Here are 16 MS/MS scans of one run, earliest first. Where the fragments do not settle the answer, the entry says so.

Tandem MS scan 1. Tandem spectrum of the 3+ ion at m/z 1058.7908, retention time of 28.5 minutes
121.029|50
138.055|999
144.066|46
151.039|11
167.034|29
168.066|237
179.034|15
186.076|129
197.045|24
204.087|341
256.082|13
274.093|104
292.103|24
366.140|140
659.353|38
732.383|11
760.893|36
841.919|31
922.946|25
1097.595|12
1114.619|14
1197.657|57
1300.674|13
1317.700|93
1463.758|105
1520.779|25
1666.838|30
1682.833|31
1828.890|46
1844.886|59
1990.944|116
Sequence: no confident match

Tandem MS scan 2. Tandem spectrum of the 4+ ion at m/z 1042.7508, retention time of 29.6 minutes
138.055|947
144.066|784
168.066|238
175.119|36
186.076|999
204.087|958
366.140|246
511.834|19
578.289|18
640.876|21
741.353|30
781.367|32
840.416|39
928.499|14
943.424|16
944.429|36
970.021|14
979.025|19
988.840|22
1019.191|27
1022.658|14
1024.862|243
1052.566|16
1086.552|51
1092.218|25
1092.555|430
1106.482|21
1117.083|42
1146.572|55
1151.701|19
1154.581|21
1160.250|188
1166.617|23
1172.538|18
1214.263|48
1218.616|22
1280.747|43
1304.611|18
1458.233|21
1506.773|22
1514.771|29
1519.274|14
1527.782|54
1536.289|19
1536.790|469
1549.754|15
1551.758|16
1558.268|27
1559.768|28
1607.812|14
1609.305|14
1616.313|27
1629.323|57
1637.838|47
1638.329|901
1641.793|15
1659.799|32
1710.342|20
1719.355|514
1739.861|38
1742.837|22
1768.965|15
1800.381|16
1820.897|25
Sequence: [+304.2071]-RK[+304.2071]EEEGTTGTASTFEVYSSTQR plus O-linked sugar of composition HexNAc3Hex3 (+1095.397 Da), site not determined, probability 0.90
Identified fragments: {"y1 +R": 175.119, "y5": 578.289, "y6 +Y": 741.353, "y7 +V": 840.416, "y11": 1304.611, "b3 +[+304.2071]-RK[+304.2071]E": 1022.658, "b3++": 511.834, "b4 +E": 1151.701, "b5 +E": 1280.747, "b5++": 640.876, "b11": 1768.965, "b12++ +S": 928.499, "b13++ +T": 979.025, "b14++ +F": 1052.566, "b15++ +E": 1117.083, "b16++ +V": 1166.617, "b13-H2O++": 970.021, "HexNAc fragment oxonium": 138.055, "HexNAc fragment oxonium": 144.066, "HexNAc-2H2O oxonium": 168.066, "HexNAc-H2O oxonium": 186.076, "HexNAc oxonium": 204.087, "HexHexNAc oxonium": 366.140, "Y0+++": 1024.862, "Y1+++": 1092.555, "Y0++": 1536.790, "Y1++": 1638.329}

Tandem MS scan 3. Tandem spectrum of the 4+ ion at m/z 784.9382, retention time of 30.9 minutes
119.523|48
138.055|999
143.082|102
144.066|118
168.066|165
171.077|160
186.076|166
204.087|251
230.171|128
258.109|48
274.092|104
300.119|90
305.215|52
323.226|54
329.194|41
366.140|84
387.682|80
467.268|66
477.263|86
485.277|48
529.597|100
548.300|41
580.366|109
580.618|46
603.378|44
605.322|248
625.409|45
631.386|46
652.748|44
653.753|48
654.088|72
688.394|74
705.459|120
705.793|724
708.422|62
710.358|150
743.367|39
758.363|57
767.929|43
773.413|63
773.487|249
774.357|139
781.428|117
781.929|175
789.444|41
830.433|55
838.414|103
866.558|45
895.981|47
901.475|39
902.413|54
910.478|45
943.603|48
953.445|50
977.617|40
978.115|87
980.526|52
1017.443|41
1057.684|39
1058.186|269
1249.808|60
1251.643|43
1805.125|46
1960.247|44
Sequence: no confident match

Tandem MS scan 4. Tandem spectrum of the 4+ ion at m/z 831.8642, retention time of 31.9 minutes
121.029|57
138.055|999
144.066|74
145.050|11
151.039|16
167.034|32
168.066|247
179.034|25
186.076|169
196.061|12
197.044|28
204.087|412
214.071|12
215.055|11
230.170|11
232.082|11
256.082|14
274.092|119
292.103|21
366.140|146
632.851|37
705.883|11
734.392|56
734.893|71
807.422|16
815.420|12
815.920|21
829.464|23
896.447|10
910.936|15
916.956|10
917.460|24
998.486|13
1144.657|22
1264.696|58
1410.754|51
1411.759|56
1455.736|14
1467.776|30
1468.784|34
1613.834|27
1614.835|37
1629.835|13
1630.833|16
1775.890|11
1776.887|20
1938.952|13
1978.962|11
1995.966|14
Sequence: no reliable match

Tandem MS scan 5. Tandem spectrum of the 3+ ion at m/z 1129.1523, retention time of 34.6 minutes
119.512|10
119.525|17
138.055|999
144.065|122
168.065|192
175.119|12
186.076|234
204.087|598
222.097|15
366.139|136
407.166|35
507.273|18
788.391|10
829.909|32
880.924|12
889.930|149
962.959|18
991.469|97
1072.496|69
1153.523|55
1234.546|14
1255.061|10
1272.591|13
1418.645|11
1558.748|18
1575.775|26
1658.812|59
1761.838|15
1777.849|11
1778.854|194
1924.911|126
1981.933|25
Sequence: [+304.2071]-SDSGN[+1809.6661]YTC[+57.0215]LVR, probability 0.90
Elemental formula: C129[13C]7H222N22[15N]2O72S | Matched intensity: 92% | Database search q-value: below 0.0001 | Species: Homo sapiens | Order not shown by the fragments: S1-D2, S3-V10
Identified fragments: {"y1 +R": 175.119, "b2 +[+304.2071]-SD": 507.273, "HexNAc fragment oxonium": 138.055, "HexNAc fragment oxonium": 144.065, "HexNAc-2H2O oxonium": 168.065, "HexNAc-H2O oxonium": 186.076, "HexNAc oxonium": 204.087, "HexHexNAc oxonium": 366.139, "Y0++": 788.391, "Y1++": 889.930, "Y1+Fuc++": 962.959, "Y2++": 991.469, "Y3++": 1072.496, "Y4++": 1153.523, "Y5++": 1234.546, "Y0": 1575.775, "Y1": 1778.854, "Y1+Fuc": 1924.911, "Y2": 1981.933}

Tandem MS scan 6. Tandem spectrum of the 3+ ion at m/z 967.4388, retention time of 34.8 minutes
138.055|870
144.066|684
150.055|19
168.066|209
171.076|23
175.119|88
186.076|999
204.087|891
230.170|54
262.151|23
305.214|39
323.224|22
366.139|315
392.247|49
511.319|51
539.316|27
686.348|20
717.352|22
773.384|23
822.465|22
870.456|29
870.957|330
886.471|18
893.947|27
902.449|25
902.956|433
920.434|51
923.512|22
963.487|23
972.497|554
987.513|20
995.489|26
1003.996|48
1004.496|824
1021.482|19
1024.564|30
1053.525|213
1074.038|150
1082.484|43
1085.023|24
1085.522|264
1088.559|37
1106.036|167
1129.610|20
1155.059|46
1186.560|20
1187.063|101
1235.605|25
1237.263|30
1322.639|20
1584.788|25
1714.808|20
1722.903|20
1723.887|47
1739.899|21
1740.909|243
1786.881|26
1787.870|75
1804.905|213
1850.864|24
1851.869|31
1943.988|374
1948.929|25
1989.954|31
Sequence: [+304.2071]-SFM[+15.9949]SLTTPTQSER with O-linked sugar of composition HexNAc3Hex3 (+1095.397 Da) (unlocalised), probability 0.90
Identified fragments: {"y1 +R": 175.119, "y6": 717.352, "b1 +[+304.2071]-S": 392.247, "b2 +F": 539.316, "b3 +M[+15.9949]": 686.348, "b4 +S": 773.384, "b5 +L": 886.471, "b6 +T": 987.513, "b7 +T": 1088.559, "b5-CH4SO": 822.465, "b6-CH4SO": 923.512, "b7-CH4SO": 1024.564, "a2": 511.319, "HexNAc fragment oxonium": 138.055, "HexNAc fragment oxonium": 144.066, "HexNAc-2H2O oxonium": 168.066, "HexNAc-H2O oxonium": 186.076, "HexNAc oxonium": 204.087, "HexHexNAc oxonium": 366.139, "Y0++": 902.956, "Y1++": 1004.496, "Y0": 1804.905, "whole tag": 305.214}

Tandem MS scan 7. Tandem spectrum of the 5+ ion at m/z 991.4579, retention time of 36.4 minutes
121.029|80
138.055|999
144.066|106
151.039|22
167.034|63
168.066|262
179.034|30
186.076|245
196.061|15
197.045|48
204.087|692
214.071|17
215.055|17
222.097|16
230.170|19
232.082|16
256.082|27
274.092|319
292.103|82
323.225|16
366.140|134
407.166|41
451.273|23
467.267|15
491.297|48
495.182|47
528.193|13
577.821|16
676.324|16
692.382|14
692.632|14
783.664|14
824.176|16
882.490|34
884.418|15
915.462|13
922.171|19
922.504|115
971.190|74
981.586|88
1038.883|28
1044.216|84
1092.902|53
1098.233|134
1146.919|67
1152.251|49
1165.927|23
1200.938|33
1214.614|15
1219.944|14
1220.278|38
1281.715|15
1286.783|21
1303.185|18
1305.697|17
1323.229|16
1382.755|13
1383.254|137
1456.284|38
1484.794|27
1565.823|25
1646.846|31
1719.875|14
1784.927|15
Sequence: none found

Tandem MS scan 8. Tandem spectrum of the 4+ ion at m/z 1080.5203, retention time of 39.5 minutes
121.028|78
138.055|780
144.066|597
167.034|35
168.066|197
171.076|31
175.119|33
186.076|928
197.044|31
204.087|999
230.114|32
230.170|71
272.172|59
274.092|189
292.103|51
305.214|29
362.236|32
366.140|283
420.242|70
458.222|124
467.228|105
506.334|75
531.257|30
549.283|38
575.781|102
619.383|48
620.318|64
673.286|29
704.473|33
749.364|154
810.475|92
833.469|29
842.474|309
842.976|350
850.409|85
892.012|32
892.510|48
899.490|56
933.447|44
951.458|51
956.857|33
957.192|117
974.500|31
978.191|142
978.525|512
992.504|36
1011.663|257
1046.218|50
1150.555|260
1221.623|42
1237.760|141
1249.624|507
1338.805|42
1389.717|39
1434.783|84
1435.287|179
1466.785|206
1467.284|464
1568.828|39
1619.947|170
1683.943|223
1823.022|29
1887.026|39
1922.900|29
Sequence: [+304.2071]-DEAETTQAVPTM[+15.9949]TPEPPIK[+304.2071]PR and O-linked sugar of composition HexNAc3Hex3NeuAc1 (+1386.492 Da), position not fixed by the fragments, probability 0.90
Identified fragments: {"y1 +R": 175.119, "y2 +P": 272.172, "y3 +K[+304.2071]": 704.473, "y6 +PPI": 1011.663, "y6++": 506.334, "y8 +PE": 1237.760, "y8++": 619.383, "y9 +T": 1338.805, "y12 +PTM[+15.9949]": 1683.943, "y12++": 842.474, "y13++ +V": 892.012, "b1 +[+304.2071]-D": 420.242, "b2 +E": 549.283, "b3 +A": 620.318, "b4 +E": 749.364, "b5 +T": 850.409, "b6 +T": 951.458, "b8 +QA": 1150.555, "b9 +V": 1249.624, "y12-CH4SO": 1619.947, "y12-CH4SO++": 810.475, "y12-H2O++": 833.469, "b6-H2O": 933.447, "a9": 1221.623, "HexNAc fragment oxonium": 138.055, "HexNAc fragment oxonium": 144.066, "HexNAc-2H2O oxonium": 168.066, "HexNAc-H2O oxonium": 186.076, "HexNAc oxonium": 204.087, "NeuAc-H2O oxonium": 274.092, "NeuAc oxonium": 292.103, "HexHexNAc oxonium": 366.140, "Y0+++": 978.191, "Y0++": 1466.785, "int TQ": 230.114, "int PTM[+15.9949]TPE": 673.286, "whole tag": 305.214, "y12++ iso1": 842.976, "y13++ iso1": 892.510, "Y0++ iso1": 1467.284}

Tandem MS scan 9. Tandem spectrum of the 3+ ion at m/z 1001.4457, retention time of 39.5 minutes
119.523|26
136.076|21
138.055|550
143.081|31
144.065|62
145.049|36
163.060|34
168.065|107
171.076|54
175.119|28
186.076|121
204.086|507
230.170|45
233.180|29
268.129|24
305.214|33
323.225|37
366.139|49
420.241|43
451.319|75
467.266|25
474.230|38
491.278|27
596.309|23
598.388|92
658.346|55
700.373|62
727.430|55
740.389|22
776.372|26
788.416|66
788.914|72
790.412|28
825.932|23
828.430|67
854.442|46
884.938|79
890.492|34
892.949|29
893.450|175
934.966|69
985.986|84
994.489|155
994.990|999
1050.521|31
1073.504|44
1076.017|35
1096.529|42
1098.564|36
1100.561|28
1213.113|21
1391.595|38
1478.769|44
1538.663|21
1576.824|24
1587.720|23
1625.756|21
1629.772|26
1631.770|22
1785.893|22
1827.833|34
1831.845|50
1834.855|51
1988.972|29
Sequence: [+304.2071]-DN[+1216.4229]TTC[+57.0215]YEFK[+304.2071], probability 0.90
Elemental formula: C112[13C]14H198N16[15N]4O60S | Matched intensity: 62% | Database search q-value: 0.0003 | Species: Homo sapiens | Order not shown by the fragments: N2-T4
Identified fragments: {"y1 +K[+304.2071]": 451.319, "y2 +F": 598.388, "y3 +E": 727.430, "y4 +Y": 890.492, "y5 +C[+57.0215]": 1050.521, "b1 +[+304.2071]-D": 420.241, "HexNAc fragment oxonium": 138.055, "HexNAc fragment oxonium": 144.065, "HexNAc-2H2O oxonium": 168.065, "HexNAc-H2O oxonium": 186.076, "HexNAc oxonium": 204.086, "HexHexNAc oxonium": 366.139, "Y0++": 893.450, "Y1++": 994.990, "Y2++": 1096.529, "Y0": 1785.893, "Y1": 1988.972, "imm(Y)": 136.076, "whole tag": 305.214}

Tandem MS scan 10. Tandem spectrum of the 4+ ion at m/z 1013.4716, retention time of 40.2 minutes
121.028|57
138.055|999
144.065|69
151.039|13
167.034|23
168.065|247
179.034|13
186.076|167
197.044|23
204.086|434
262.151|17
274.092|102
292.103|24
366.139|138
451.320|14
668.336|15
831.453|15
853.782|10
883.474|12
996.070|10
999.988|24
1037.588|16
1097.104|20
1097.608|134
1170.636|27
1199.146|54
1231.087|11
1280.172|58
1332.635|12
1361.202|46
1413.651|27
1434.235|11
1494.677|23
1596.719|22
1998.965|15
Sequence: none found

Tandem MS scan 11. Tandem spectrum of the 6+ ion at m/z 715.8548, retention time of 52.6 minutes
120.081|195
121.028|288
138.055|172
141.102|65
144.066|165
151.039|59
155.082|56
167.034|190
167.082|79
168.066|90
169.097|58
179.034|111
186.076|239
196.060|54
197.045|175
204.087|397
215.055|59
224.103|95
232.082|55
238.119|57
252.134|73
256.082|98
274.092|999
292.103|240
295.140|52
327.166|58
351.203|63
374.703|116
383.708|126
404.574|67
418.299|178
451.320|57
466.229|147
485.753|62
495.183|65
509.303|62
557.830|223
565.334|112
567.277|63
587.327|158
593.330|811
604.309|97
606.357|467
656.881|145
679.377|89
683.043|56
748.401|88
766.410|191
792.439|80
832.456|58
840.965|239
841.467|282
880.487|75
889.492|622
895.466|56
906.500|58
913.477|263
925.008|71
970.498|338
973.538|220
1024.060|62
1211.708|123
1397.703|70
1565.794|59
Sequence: unknown

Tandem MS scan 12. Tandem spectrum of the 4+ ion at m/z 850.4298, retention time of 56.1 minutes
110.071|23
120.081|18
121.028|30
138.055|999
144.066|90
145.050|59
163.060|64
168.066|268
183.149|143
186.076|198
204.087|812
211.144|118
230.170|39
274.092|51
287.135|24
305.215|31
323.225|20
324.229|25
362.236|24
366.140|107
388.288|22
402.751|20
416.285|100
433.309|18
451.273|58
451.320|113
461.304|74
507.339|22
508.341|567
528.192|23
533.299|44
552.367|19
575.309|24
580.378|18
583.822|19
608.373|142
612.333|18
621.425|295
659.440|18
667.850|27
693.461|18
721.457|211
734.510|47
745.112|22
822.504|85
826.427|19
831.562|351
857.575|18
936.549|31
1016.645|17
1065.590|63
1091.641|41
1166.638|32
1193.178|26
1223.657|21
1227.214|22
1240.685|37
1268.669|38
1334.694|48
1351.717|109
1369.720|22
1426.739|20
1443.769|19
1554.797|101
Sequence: [+304.2071]-GVFITNETGQPLIGK[+304.2071] with an N-glycan of about 1216 Da, composition not settled, probability 0.90
Identified fragments: {"y1 +K[+304.2071]": 451.320, "y2 +G": 508.341, "y3 +I": 621.425, "y4 +L": 734.510, "y5 +P": 831.562, "y5++": 416.285, "y7 +GQ": 1016.645, "b1 +[+304.2071]-G": 362.236, "b2 +V": 461.304, "b3 +F": 608.373, "b4 +I": 721.457, "b5 +T": 822.504, "b6 +N": 936.549, "b7 +E": 1065.590, "b8 +T": 1166.638, "b9 +G": 1223.657, "b10 +Q": 1351.717, "b10-NH3": 1334.694, "a2": 433.309, "a3": 580.378, "a4": 693.461, "HexNAc fragment oxonium": 138.055, "HexNAc fragment oxonium": 144.066, "HexNAc-2H2O oxonium": 168.066, "HexNAc-H2O oxonium": 186.076, "HexNAc oxonium": 204.087, "HexHexNAc oxonium": 366.140, "Hex2HexNAc oxonium": 528.192, "Y0++": 1091.641, "Y1++": 1193.178, "int PL-CO": 183.149, "int PL": 211.144, "int TGQ": 287.135, "int PLI": 324.229, "imm(F)": 120.081, "whole tag": 305.215}

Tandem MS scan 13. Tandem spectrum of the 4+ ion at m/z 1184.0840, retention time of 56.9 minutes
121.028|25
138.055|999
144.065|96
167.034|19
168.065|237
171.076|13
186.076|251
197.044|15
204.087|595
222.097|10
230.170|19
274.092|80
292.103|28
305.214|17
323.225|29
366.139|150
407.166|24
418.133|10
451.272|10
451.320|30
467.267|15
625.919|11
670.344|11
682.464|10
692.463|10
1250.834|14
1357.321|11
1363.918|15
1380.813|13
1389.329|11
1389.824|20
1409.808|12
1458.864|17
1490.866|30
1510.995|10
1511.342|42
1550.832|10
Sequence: [+304.2071]-K[+304.2071]ISVITIFGPVNNSTM[+15.9949]K[+304.2071] with an N-glycan of about 1955 Da, composition not settled, taking the precursor as the M+1 isotope peak, probability 0.90
Identified fragments: {"y1 +K[+304.2071]": 451.320, "b6": 1250.834, "b6++": 625.919, "b7 +I": 1363.918, "b7++": 682.464, "b8 +F": 1510.995, "HexNAc fragment oxonium": 138.055, "HexNAc fragment oxonium": 144.065, "HexNAc-2H2O oxonium": 168.065, "HexNAc-H2O oxonium": 186.076, "HexNAc oxonium": 204.087, "NeuAc-H2O oxonium": 274.092, "NeuAc oxonium": 292.103, "HexHexNAc oxonium": 366.139, "Y0++": 1389.329, "Y1++": 1490.866, "whole tag": 305.214, "Y0++ iso1": 1389.824}

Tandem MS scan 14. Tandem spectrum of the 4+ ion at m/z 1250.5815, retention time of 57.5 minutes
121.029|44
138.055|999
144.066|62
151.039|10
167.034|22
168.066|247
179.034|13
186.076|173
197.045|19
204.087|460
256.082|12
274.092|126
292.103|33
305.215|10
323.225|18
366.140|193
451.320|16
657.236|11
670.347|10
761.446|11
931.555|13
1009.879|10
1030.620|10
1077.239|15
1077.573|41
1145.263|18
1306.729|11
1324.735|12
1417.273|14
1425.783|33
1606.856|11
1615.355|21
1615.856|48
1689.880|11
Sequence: no reliable match

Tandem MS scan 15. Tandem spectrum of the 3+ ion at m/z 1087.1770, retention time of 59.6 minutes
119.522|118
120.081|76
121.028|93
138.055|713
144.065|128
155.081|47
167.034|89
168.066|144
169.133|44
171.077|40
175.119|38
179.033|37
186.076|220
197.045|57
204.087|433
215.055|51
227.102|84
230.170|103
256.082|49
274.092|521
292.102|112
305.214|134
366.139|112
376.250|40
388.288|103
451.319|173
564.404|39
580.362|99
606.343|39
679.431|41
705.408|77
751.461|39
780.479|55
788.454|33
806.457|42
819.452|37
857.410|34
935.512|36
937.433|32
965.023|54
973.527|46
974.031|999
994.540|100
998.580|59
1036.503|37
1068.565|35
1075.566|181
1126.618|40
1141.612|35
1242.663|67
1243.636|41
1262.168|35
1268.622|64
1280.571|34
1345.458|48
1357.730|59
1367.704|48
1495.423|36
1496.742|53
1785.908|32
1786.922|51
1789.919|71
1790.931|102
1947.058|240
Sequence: [+304.2071]-ATEVTFGEEVEK[+304.2071] with O-linked sugar of composition HexNAc2Hex2NeuAc2 (+1312.455 Da); the site is not settled, probability 0.90
Identified fragments: {"y1 +K[+304.2071]": 451.319, "y2 +E": 580.362, "y3 +V": 679.431, "y6 +GEE": 994.540, "y7 +F": 1141.612, "y8 +T": 1242.663, "b1 +[+304.2071]-A": 376.250, "b3 +TE": 606.343, "b4 +V": 705.408, "b5 +T": 806.457, "b9": 1268.622, "b10 +V": 1367.704, "b11 +E": 1496.742, "b5-H2O": 788.454, "b6-H2O": 935.512, "HexNAc fragment oxonium": 138.055, "HexNAc fragment oxonium": 144.065, "HexNAc-2H2O oxonium": 168.066, "HexNAc-H2O oxonium": 186.076, "HexNAc oxonium": 204.087, "NeuAc-H2O oxonium": 274.092, "NeuAc oxonium": 292.102, "HexHexNAc oxonium": 366.139, "Y0++": 974.031, "Y1++": 1075.566, "Y0": 1947.058, "imm(F)": 120.081, "whole tag": 305.214}

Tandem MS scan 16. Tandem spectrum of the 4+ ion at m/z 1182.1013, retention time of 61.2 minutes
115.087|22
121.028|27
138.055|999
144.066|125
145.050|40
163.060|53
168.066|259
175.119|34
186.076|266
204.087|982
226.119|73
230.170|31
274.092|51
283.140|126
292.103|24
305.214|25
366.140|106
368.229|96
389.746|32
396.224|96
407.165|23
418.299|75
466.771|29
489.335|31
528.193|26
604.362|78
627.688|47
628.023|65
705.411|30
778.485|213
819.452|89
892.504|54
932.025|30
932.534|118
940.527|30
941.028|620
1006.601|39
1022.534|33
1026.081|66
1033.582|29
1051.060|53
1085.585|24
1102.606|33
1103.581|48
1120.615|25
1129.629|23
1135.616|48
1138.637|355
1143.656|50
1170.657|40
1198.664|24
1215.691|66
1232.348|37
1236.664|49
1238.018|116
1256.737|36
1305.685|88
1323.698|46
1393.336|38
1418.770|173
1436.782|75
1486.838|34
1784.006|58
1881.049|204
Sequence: no confident match

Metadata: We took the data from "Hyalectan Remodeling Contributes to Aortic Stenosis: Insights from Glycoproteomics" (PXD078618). The sample material stems from Homo sapiens. Guanidine HCl extracts of valve leaflets; reduction, alkylation, trypsin/LysC digestion, C18 cleanup, TMTpro 16plex labelling, HILIC-Z glycopeptide enrichment into 16 fractions; nanoLC C18 on Orbitrap Ascend with HCD-alt-EThcD. Sample conditions: material: aortic valve leaflet; extract: guanidine HCl extract, glycopeptide enriched (HILIC-Z); multiplexed groups: control valve, noncalcified and calcified regions of diseased valve, pooled reference. Proteolysis was carried out with trypsin. Instrument: Orbitrap Ascend (fragmentation by HCD).